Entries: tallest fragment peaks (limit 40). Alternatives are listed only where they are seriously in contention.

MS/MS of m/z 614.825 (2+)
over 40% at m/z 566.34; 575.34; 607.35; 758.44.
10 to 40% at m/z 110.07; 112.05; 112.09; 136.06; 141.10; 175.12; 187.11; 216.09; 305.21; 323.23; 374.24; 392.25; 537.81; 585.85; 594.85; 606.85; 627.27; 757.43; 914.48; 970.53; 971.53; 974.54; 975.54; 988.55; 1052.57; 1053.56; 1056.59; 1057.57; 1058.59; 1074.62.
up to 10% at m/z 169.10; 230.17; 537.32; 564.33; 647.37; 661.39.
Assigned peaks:
112.09,Imm-R-NH3
175.12,y1
305.21,tag ion
757.43,y7
Best candidate: (tmtpro)-S(ph)PPPPPPR
P(correct): 0.90
PTMs: a TMTpro tag on the N-terminus and phosphorylation on S1
Monoisotopic mass: 1227.6338 Da
Bond coverage: 2 of 7
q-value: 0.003
Neutral mass: 1227.635 Da
Order not fixed by the main ion series: none

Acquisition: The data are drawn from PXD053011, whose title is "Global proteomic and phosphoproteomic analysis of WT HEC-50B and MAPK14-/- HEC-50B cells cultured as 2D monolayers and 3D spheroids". Sample origin: Homo sapiens. The sample: strain: HEC-50B; material: cells; time: 12 days culture; extract: phosphopeptides (Fe-NTA enrichment); mixed conditions: wild type and MAPK14 knockout, 2D monolayer and 3D spheroid; fraction: 4. Peptides were generated by digestion with trypsin. Fragment spectra were generated by HCD and measured on Orbitrap Exploris 480.